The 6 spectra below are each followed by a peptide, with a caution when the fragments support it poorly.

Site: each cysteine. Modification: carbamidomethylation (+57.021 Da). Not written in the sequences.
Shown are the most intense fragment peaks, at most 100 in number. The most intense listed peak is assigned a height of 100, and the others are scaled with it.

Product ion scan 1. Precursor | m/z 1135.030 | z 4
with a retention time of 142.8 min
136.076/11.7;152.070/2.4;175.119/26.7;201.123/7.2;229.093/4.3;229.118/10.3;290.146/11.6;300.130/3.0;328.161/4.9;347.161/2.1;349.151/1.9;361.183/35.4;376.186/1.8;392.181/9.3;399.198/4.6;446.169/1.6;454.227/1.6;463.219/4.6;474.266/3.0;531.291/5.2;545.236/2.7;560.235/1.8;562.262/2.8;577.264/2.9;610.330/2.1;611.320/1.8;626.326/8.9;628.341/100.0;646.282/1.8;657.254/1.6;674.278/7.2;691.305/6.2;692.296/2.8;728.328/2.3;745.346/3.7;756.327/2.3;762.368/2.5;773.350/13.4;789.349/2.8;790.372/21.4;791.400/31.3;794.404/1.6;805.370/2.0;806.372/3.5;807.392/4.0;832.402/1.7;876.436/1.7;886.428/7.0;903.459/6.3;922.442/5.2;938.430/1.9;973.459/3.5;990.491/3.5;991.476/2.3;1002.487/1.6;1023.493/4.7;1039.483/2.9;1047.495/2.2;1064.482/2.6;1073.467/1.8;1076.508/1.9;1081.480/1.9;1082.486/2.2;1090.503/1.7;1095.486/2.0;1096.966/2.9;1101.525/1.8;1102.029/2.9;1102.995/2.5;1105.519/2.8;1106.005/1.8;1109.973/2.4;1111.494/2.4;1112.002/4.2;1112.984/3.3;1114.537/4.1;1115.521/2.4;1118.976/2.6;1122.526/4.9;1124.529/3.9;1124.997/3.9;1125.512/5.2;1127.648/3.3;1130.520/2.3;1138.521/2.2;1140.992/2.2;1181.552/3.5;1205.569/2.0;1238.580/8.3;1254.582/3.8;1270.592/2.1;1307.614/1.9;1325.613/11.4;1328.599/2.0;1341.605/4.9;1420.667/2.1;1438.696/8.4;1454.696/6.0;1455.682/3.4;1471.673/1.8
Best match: GIHETTYNSIM[Oxidation]KCDIDIRKDLYANNVMSGGTTMYPGIADR
Certainty: 50%
Other contenders: GIHETTYNSIMKCDIDIRKDLYANNVM[Oxidation]SGGTTMYPGIADR, 35%
The peaks do not settle the modification site.
From protein: Actin, alpha skeletal muscle (ACTA1, P68133)
Ions assigned under the best match:
m/z 136.076: immonium Y
m/z 175.119: y1
m/z 201.123: int. SI
m/z 229.093: int. NN
m/z 229.118: int. DI
m/z 290.146: y2
m/z 300.130: int. ANN
m/z 328.161: int. NNV
m/z 349.151: int. YAN
m/z 361.183: y3
m/z 392.181: int. DLY
m/z 399.198: int. ANNV
m/z 454.227: int. PGIAD
m/z 463.219: int. DLYA
m/z 474.266: y4
m/z 531.291: y5
m/z 610.330: y6-18
m/z 611.320: y6-17
m/z 628.341: y6
m/z 791.400: y7
m/z 922.442: y8
m/z 1023.493: y9
m/z 1124.529: y10
m/z 1130.520: p-18^4+
m/z 1138.521: b30^3+
m/z 1181.552: y11
m/z 1238.580: y12
m/z 1307.614: y13-18
m/z 1325.613: y13

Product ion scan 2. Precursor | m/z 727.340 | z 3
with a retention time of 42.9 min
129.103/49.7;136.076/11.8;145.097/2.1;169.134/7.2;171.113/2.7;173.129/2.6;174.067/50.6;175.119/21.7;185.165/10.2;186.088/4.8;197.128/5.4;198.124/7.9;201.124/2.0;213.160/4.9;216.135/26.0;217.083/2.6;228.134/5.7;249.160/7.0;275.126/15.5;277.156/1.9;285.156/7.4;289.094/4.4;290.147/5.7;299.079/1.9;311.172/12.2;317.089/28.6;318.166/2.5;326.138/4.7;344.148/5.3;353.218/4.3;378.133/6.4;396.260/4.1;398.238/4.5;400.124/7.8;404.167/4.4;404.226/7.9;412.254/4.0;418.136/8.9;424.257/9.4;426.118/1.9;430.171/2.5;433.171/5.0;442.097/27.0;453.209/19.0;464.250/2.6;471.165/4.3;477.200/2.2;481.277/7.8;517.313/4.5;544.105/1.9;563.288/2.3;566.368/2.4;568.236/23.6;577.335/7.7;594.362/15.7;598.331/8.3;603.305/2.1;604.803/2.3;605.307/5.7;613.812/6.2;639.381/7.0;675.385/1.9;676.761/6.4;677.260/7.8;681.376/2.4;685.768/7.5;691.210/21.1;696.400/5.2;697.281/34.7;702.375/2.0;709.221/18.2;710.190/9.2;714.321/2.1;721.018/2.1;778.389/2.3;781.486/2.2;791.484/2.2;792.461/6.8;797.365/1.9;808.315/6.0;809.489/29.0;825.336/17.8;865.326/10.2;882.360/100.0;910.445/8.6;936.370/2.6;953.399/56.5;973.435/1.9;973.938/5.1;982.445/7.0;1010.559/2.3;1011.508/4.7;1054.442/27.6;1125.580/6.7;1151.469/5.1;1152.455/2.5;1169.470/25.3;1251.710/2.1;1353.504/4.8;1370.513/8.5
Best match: [Carbamyl]-KQVELALWDTAGQEDYDR
Certainty: 90%
Mods: carbamylation on the N-terminus
Ions assigned:
m/z 136.076: immonium Y
m/z 175.119: y1
m/z 290.147: y2
m/z 404.167: y6-18^2+
m/z 433.171: y7-17^2+
m/z 453.209: y3
m/z 477.200: y8^2+
m/z 568.236: y4
m/z 697.281: y5
m/z 808.315: y6-17
m/z 825.336: y6
m/z 865.326: y7-17
m/z 882.360: y7
m/z 936.370: y8-17
m/z 953.399: y8
m/z 1054.442: y9
m/z 1151.469: y10-18
m/z 1152.455: y10-17
m/z 1169.470: y10

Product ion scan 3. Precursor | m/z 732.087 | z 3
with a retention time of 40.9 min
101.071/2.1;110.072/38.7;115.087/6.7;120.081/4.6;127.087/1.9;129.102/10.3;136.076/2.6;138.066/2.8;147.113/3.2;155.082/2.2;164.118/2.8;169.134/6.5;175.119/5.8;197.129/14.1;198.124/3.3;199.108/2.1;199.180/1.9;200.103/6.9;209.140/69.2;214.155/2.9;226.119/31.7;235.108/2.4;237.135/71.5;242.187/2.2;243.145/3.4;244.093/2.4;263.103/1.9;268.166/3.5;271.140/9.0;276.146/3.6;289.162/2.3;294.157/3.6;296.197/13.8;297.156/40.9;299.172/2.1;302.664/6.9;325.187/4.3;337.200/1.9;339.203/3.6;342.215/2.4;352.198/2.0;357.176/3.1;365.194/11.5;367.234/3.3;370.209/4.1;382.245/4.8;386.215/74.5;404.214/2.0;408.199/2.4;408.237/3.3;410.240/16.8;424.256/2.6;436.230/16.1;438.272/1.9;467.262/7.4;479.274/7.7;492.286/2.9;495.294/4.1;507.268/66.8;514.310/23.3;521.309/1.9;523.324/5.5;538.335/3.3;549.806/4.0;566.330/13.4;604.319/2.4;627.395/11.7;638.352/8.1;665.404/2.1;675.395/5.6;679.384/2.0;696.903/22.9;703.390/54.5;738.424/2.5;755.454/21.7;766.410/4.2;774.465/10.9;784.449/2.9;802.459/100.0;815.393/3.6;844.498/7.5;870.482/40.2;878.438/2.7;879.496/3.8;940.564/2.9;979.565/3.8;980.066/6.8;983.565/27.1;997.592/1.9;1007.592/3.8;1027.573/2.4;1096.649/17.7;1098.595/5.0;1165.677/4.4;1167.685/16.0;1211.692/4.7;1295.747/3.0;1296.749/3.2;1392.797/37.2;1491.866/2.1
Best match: HVGAAAPVVPQALIDQLKPGGR
Certainty: 99%
Mods: none | From protein: Protein-L-isoaspartate(D-aspartate) O-methyltransferase (PCMT1, P22061)
Ions assigned:
m/z 101.071: immonium Q
m/z 110.072: immonium H
m/z 127.087: int. PG-28
m/z 155.082: int. PG
m/z 169.134: int. PV-28
m/z 175.119: y1
m/z 197.129: int. PV
m/z 198.124: int. PQ-28
m/z 200.103: int. QA
m/z 209.140: a2
m/z 226.119: int. PQ
m/z 237.135: b2
m/z 242.187: int. LK
m/z 244.093: int. DQ
m/z 268.166: int. APV
m/z 271.140: int. GAAA
m/z 276.146: b3-18
m/z 289.162: y3
m/z 294.157: b3
m/z 296.197: int. PVV
m/z 297.156: int. PQA
m/z 299.172: int. VGAA
m/z 302.664: b7^2+
m/z 325.187: int. VPQ
m/z 337.200: a4
m/z 339.203: int. AAPV
m/z 352.198: b8^2+
m/z 357.176: int. IDQ
m/z 365.194: b4
m/z 367.234: int. APVV
m/z 386.215: y4
m/z 408.237: a5
m/z 410.240: int. PQAL
m/z 424.256: int. VVPQ
m/z 436.230: b5
m/z 479.274: a6
m/z 492.286: y9^2+
m/z 507.268: b6
m/z 514.310: y5
m/z 521.309: int. PVVPQ
m/z 523.324: int. PQALI
m/z 549.806: b12^2+
m/z 604.319: b7
m/z 627.395: y6
m/z 638.352: int. PQALID
m/z 675.395: a8
m/z 696.903: y13^2+
m/z 703.390: b8
m/z 738.424: y7-17
m/z 755.454: y7
m/z 774.465: a9
m/z 802.459: b9
m/z 844.498: y16^2+
m/z 870.482: y8
m/z 979.565: y20^2+
m/z 980.066: y20^2+ 13C
m/z 983.565: y9
m/z 1027.573: b11
m/z 1096.649: y10
m/z 1167.685: y11
m/z 1211.692: b13
m/z 1295.747: y12
m/z 1296.749: y12 13C
m/z 1392.797: y13
m/z 1491.866: y14

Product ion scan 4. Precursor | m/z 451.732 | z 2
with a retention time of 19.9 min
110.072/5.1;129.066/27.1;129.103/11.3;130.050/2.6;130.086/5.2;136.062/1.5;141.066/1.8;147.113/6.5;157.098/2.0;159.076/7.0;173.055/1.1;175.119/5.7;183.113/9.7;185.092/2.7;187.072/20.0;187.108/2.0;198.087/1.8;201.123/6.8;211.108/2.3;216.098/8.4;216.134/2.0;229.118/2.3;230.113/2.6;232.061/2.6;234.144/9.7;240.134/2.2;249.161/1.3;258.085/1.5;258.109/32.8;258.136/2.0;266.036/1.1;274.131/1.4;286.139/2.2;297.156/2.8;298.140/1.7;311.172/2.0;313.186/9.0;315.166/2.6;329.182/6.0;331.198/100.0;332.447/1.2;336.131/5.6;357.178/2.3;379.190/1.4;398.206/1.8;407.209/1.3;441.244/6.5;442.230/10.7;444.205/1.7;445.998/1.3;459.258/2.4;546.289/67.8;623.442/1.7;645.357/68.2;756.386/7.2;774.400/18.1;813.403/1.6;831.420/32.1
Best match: AGEVSQPSK
Certainty: 99%
Mods: none | From protein: Partner of Y14 and mago (PYM1, Q9BRP8)
Ions assigned:
m/z 129.066: b2
m/z 129.103: y1-18
m/z 130.086: y1-17
m/z 147.113: y1
m/z 157.098: int. PS-28
m/z 159.076: int. GE-28
m/z 185.092: int. PS
m/z 187.072: int. GE
m/z 187.108: int. VS
m/z 198.087: int. SQ-18
m/z 201.123: int. EV-28
m/z 211.108: int. EV-18
m/z 216.098: int. SQ
m/z 216.134: y2-18
m/z 229.118: int. EV
m/z 230.113: a3
m/z 234.144: y2
m/z 258.109: b3
m/z 286.139: int. GEV
m/z 297.156: int. VSQ-18
m/z 313.186: y3-18
m/z 315.166: int. VSQ
m/z 329.182: a4
m/z 331.198: y3
m/z 357.178: b4
m/z 379.190: y7-17^2+
m/z 407.209: y8-18^2+
m/z 441.244: y4-18
m/z 442.230: y4-17
m/z 444.205: b5
m/z 459.258: y4
m/z 546.289: y5
m/z 645.357: y6
m/z 756.386: y7-18
m/z 774.400: y7
m/z 813.403: y8-18
m/z 831.420: y8

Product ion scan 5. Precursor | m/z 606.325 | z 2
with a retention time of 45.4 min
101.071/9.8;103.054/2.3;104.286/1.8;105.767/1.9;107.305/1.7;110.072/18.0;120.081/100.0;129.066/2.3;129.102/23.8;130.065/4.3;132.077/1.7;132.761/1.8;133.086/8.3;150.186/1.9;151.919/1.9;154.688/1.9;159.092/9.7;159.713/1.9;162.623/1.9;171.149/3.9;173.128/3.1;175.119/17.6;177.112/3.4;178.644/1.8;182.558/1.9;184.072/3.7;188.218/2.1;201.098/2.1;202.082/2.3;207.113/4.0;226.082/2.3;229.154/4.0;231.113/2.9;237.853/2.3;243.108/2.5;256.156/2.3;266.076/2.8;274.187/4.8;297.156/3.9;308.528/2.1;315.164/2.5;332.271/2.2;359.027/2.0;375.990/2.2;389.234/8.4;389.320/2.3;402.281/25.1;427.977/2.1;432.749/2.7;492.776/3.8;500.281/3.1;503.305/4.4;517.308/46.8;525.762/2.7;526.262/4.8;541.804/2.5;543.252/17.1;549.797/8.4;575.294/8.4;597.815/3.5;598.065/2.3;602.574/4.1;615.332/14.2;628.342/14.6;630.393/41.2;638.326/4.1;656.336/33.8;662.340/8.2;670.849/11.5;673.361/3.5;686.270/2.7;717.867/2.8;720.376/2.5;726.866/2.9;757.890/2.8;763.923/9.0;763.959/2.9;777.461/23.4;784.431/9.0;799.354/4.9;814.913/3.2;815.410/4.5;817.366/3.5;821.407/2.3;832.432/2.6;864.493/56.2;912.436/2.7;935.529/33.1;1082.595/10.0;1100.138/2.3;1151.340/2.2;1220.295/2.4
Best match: Q[Deamidated]FASFIDKVR
Certainty: 98%
Mods: deamidation on Q1
Ions assigned:
m/z 120.081: immonium F
m/z 175.119: y1
m/z 274.187: y2
m/z 389.234: y6^2+
m/z 402.281: y3
m/z 432.749: y7^2+
m/z 500.281: y4-17
m/z 517.308: y4
m/z 541.804: y9^2+
m/z 597.815: p-17^2+
m/z 630.393: y5
m/z 777.461: y6
m/z 864.493: y7
m/z 935.529: y8
m/z 1082.595: y9

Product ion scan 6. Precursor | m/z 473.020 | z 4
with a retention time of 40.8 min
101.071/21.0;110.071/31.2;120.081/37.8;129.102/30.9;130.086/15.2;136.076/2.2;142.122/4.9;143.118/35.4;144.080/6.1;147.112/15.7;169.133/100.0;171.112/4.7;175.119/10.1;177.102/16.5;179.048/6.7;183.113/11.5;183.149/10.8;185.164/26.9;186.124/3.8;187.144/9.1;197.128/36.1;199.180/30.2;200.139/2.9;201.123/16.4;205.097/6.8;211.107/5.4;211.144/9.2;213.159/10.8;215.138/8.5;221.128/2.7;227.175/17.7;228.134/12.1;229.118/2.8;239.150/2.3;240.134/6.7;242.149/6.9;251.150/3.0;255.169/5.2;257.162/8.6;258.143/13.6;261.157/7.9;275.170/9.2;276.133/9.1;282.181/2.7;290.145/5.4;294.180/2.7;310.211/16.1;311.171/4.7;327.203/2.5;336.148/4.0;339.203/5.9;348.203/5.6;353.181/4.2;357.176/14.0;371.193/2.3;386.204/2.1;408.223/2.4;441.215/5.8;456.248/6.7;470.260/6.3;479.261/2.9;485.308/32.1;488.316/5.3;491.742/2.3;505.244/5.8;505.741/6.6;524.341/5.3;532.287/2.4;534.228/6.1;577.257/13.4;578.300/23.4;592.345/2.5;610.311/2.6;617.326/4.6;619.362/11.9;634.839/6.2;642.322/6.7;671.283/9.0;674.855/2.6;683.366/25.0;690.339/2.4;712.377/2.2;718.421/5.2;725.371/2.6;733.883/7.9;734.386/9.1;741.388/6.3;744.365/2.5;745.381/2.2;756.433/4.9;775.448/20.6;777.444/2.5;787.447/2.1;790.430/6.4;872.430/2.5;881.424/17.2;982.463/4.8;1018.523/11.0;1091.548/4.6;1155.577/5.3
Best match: PVILTPLHFDRDPLQK
Certainty: 99%
Mods: none | From protein: GMP synthase [glutamine-hydrolyzing] (GMPS, P49915)
Ions assigned:
m/z 101.071: immonium Q
m/z 110.071: immonium H
m/z 120.081: immonium F
m/z 129.102: y1-18
m/z 130.086: y1-17
m/z 147.112: y1
m/z 169.133: a2
m/z 197.128: b2
m/z 257.162: y2-18
m/z 258.143: y2-17
m/z 275.170: y2
m/z 310.211: b3
m/z 339.203: int. PLQ
m/z 348.203: int. PLH
m/z 485.308: y4
m/z 524.341: b5
m/z 534.228: int. FDRD
m/z 578.300: y9^2+
m/z 634.839: y10^2+
m/z 674.855: y11-17^2+
m/z 683.366: y11^2+
m/z 725.371: y12-17^2+
m/z 733.883: y12^2+
m/z 734.386: y12^2+ 13C
m/z 756.433: y6
m/z 790.430: y13^2+
m/z 1018.523: y8
m/z 1155.577: y9

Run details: The sample derives from Homo sapiens. Spectra were acquired by HCD fragmentation.